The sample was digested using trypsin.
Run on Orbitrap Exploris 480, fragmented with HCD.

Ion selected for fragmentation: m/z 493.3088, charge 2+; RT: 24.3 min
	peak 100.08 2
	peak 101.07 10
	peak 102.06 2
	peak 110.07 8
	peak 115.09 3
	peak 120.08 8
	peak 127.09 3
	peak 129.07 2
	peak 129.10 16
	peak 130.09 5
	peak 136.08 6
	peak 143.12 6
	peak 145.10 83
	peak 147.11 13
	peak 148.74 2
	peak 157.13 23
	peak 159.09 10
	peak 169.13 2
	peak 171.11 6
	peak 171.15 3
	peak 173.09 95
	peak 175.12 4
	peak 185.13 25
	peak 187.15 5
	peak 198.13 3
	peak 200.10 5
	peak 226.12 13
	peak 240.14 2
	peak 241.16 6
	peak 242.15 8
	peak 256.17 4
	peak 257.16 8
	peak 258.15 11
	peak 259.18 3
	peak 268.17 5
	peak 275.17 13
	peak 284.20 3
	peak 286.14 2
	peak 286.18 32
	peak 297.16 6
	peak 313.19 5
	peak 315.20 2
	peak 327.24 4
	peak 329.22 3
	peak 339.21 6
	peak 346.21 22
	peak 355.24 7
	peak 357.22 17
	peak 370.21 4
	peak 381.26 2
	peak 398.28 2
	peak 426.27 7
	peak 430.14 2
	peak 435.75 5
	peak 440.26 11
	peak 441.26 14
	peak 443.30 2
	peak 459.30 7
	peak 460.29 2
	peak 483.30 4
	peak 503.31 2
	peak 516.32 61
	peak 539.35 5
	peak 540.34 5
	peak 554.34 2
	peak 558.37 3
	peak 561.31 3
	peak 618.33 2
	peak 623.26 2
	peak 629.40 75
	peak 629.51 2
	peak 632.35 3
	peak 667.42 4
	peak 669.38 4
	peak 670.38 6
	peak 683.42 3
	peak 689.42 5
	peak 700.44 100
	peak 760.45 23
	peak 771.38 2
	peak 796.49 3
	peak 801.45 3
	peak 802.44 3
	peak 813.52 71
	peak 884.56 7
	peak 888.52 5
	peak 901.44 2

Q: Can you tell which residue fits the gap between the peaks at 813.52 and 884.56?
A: That is a gap of 71.04, so it matches alanine (A) (residue mass 71.04).

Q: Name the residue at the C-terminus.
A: K = lysine.

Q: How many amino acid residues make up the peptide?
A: The peptide has 10 residues.

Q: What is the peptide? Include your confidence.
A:
#1 TALALGLAQK (confidence 99%)

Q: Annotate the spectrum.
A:
700.44  y7
173.09  b2
145.10  a2
629.40  y6
813.52  y8
516.32  y5
286.18  b3
185.13  internal-AL
157.13  internal-AL-CO
346.21  y3
357.22  b4
129.10  y1-H2O
147.11  y1
275.17  y2
258.15  y2-NH3
101.07  imm. Q
242.15  internal-ALG
257.16  y2-H2O
355.24  internal-LALG
884.56  y9
459.30  y4
339.21  b4-H2O
143.12  internal-LG-CO
171.11  internal-LG
200.10  internal-AQ
268.17  b3-H2O
313.19  internal-LAQ
130.09  y1-NH3
256.17  internal-ALA
370.21  internal-GLAQ
284.20  internal-LGL
683.42  y7-NH3
315.20  y6 2+

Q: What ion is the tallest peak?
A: You are looking at y7 at m/z 700.44, which corresponds to the last 7 residues (ALGLAQK), charge 1+.

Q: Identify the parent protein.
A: DRTGG domain-containing protein (SAMN02745218_00463, A0A1M4UBI2, Desulfofundulus australicus), residues 15 to 24; number of other genes with the same peptide: 1.

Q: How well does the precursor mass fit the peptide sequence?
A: The expected m/z is 493.3057, making the error +6.4 ppm.

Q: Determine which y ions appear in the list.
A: y1, y2, y3, y4, y5, y6, y7, y8 and y9.